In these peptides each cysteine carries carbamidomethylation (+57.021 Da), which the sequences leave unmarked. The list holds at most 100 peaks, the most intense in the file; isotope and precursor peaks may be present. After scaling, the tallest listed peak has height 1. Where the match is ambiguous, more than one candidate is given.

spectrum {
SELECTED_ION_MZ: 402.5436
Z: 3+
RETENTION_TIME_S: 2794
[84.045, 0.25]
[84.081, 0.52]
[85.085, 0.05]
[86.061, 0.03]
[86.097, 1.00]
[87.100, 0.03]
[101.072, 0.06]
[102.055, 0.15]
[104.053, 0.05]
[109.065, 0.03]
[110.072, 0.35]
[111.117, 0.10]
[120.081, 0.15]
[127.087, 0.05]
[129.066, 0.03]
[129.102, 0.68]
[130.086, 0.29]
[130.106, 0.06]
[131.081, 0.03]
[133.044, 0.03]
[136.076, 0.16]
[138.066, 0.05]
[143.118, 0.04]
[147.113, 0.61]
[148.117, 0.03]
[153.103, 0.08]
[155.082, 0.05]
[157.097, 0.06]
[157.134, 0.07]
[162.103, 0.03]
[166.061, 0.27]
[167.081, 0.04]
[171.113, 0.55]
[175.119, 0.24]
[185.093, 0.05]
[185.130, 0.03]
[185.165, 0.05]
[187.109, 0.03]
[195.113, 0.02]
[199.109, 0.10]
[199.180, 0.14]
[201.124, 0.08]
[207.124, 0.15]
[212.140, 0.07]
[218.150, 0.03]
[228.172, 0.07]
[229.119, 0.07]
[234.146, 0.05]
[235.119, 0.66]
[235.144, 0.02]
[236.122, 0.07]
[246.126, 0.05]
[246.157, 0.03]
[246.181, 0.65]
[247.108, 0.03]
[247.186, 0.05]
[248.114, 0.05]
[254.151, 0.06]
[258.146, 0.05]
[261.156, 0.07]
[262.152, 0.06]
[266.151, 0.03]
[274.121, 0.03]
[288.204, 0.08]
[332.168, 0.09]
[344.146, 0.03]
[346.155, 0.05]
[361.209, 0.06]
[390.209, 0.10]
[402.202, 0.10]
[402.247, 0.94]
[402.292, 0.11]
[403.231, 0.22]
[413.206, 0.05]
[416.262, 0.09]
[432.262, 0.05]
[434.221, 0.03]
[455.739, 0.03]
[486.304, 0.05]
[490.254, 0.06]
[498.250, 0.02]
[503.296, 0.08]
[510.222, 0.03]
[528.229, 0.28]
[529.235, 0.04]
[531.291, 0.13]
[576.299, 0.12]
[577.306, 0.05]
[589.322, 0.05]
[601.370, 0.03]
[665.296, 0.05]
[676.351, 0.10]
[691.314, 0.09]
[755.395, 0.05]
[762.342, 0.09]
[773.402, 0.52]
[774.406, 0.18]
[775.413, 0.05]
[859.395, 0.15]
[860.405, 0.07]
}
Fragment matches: 147.113 y1 +K, 246.181 y2 +V, 361.209 y3 +D, 490.254 y4 +E, 589.322 y5 +V, 676.351 y6 +S, 773.402 y7 +P, 455.739 y8^2+ +H, 199.109 b2 +TP, 129.102 y1-H2O, 130.086 y1-NH3, 228.172 y2-H2O, 755.395 y7-H2O, 171.113 a2, 344.146 internal-VED, 413.206 internal-PSVE, 528.229 internal-PSVED, 84.045 E-H2O immonium, 84.081 K-NH3 immonium, 102.055 E immonium, 110.072 H immonium, 85.085 K-NH3 immonium M+1, 130.106 y1-H2O M+1, 148.117 y1 M+1, 247.186 y2 M+1, 529.235 internal-PSVED M+1, 774.406 y7 M+1, 775.413 y7 M+2
Putative peptide: TPPHPSVEDVK
Probability correct: 0.99
Mods: none | Elemental formula: C53H84N14O18 | Monoisotopic mass: 1204.6088 Da | Intensity explained: 44% | Protein's organism: Mus musculus | Precursor neutral mass: 1204.609 Da | Residues whose order the peaks leave open: T1-P2

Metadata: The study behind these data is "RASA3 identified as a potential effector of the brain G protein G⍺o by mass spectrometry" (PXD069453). Species sampled: Mus musculus. Digestion enzyme: trypsin. Note that the instrument was Q Exactive Plus.